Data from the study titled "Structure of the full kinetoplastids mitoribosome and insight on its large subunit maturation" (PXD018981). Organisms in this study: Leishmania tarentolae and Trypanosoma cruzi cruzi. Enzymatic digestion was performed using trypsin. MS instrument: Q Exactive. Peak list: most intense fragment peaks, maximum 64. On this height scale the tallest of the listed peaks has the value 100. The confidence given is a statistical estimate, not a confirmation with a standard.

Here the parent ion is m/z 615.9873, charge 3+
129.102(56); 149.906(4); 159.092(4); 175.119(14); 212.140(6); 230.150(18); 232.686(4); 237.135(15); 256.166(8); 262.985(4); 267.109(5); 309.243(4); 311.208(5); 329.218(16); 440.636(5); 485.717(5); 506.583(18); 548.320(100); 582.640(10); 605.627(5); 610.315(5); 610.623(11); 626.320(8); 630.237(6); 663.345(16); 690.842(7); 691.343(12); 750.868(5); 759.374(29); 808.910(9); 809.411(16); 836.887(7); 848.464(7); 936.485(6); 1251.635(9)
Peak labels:
m/z 175.119: y1
m/z 212.140: b2-18
m/z 230.150: b2
m/z 237.135: VH internal
m/z 267.109: HE internal
m/z 311.208: b3-18
m/z 329.218: b3
m/z 506.583: y14^3
m/z 548.320: y4
m/z 610.315: precursor-17^3
m/z 626.320: y12^2
m/z 663.345: y5
m/z 690.842: y13^2
m/z 759.374: y14^2
m/z 808.910: y15^2
m/z 809.411: y15^2 M+1
m/z 848.464: y7
m/z 1251.635: y12
Best match: TKVHEGTGTSGKDPYLR 0.99
Modified residues: none
Chemical formula: C79H128N24O27
Theoretical neutral mass: 1844.9381 Da
Intensity explained: 66%
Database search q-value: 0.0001
Residues whose order the peaks leave open: T1-K2, G6-S10, G11-K12, P14-L16